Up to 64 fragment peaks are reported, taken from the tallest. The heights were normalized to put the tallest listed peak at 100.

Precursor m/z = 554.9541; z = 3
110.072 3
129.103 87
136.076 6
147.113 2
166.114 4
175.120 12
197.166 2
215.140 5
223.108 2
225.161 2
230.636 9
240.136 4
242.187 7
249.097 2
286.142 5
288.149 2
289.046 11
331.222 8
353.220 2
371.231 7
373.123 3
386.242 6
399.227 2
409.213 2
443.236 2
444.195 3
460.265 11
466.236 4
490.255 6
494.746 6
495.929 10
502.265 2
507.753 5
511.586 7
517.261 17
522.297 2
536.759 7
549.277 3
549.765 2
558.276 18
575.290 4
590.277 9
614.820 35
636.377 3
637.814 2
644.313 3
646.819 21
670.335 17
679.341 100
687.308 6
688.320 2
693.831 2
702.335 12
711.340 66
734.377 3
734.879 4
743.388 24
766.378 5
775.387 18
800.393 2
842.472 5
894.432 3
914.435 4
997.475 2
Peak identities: 175.12 (y1 +R), 331.22 (y2 +R), 166.11 (y2^2), 460.27 (y3 +E), 230.64 (y3^2), 575.29 (y4 +D), 288.15 (y4^2), 409.21 (y6^2 +IE), 466.24 (y7^2 +N), 590.28 (y9^2 +TM(ox)), 646.82 (y10^2 +L), 711.34 (y11^2 +E), 775.39 (y12^2 +K), 517.26 (y12^3), 242.19 (b2 +IK), 371.23 (b3 +E), 443.24 (y3-NH3), 687.31 (y5-NH3), 800.39 (y6-NH3), 914.44 (y7-NH3), 558.28 (y9-CH4SO^2), 614.82 (y10-CH4SO^2), 637.81 (y10-H2O^2), 679.34 (y11-CH4SO^2), 702.34 (y11-H2O^2), 743.39 (y12-CH4SO^2), 766.38 (y12-H2O^2), 225.16 (b2-NH3), 353.22 (b3-H2O), 549.28 (parent-NH3^3)
What it could be:
1. IKELTM(ox)NIEDERR (secure, 99%)
Mods: oxidation on M6
Calculated monoisotopic mass: 1661.8407 Da
Mass error: -0.1 ppm
Matched intensity: 64%

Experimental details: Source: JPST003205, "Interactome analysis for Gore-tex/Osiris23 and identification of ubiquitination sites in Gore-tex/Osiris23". Species sampled: Drosophila melanogaster. Sample details: strain: Schneider 2 (S2) cells; material: cultured cells; medium: Sf-900II serum-free medium. The enzyme used for digestion was trypsin.